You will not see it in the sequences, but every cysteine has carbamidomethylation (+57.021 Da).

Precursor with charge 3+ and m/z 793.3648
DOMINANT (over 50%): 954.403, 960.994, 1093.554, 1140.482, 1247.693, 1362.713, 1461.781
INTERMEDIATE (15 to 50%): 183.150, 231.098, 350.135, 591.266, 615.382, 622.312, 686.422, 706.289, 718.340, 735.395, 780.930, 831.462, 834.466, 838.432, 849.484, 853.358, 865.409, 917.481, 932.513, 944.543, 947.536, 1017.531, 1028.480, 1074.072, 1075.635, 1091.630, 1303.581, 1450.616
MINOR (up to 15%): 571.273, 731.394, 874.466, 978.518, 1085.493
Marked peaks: 591.266 = y5, 706.289 = y6 +D, 853.358 = y7 +F, 954.403 = y8 +T, 1140.482 = y9 +W, 1450.616 = y11 +FY, 183.150 = a2, 571.273 = internal PTDKE, 718.340 = internal PTDKEF
Peptide call: PLPTDKEFFYWTFDEADEK
Est. probability: 0.90
Calculated mass: 2377.0790 Da; Matched intensity: 25%; Bonds covered: 6 of 18; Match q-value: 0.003

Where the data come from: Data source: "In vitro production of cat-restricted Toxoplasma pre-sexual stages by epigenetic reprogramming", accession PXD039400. Organisms in this study: Homo sapiens and Toxoplasma gondii RH. Conditions of this sample: strain: RH AP2XII-1 mAID / AP2XI-2 mAID; material: infected human foreskin fibroblast cells; genotype: AP2XII-1 and AP2XI-2 conditional double knockdown (auxin-inducible degron); treatment: indole-3-acetic acid (AP2 depletion); time: 48 h; medium: DMEM with 10% fetal bovine serum. Protease: trypsin. The data come from Q Exactive HF.